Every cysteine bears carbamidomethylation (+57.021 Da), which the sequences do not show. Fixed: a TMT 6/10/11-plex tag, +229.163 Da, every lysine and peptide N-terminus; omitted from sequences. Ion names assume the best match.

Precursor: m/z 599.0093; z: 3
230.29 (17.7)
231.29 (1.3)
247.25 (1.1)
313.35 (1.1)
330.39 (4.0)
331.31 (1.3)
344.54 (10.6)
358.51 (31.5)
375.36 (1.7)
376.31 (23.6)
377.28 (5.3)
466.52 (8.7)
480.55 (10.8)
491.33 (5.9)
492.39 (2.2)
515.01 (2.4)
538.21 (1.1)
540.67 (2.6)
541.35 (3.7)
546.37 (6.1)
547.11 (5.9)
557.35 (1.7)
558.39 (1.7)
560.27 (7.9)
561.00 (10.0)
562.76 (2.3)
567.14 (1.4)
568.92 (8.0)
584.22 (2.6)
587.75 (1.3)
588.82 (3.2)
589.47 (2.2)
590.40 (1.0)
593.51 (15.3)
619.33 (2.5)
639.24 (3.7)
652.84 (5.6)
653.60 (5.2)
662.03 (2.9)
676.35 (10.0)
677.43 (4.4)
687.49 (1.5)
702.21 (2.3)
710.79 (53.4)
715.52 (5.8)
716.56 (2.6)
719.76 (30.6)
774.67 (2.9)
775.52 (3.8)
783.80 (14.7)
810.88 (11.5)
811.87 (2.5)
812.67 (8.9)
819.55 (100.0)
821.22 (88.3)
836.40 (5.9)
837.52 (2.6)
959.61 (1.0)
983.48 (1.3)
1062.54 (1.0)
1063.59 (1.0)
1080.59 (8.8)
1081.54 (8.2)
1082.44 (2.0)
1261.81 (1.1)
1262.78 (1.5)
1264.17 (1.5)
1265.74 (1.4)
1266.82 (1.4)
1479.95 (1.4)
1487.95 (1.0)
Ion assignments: {"b2++": 358.51, "y1": 376.31, "y1 isotope": 377.28, "b4++": 480.55, "y2": 491.33, "y7++": 540.67, "b5++": 560.27, "b6++": 588.82, "y3": 619.33, "b7++": 652.84, "y4": 676.35, "y4 isotope": 677.43, "b8++": 710.79, "b2": 715.52, "b2 isotope": 716.56, "y8++": 719.76, "b3": 812.67, "y5": 836.40, "y5 isotope": 837.52, "b4": 959.61, "y6": 983.48, "y7": 1080.59}
Leading candidate: QKPFCGQDK [99%]
PTMs: only the fixed ones | Elemental formula: C71[13C]12H134N17[15N]3O21S | Calculated monoisotopic mass: 1794.0067 Da | Error: -0.3 ppm | Intensity explained: 38% | Cleavages seen: 8 of 8 | Measured neutral mass: 1794.006 Da | Residues the ladder does not order: none

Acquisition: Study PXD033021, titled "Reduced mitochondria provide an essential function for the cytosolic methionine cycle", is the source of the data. The origin of the sample is Paratrimastix pyriformis. Conditions of this sample: material: cells; tmt channels: differential centrifugation subcellular fractions (LOPIT). The protease used was trypsin. Data were collected with CID fragmentation on Orbitrap Fusion. Fragment m/z values are accurate only to about 0.5.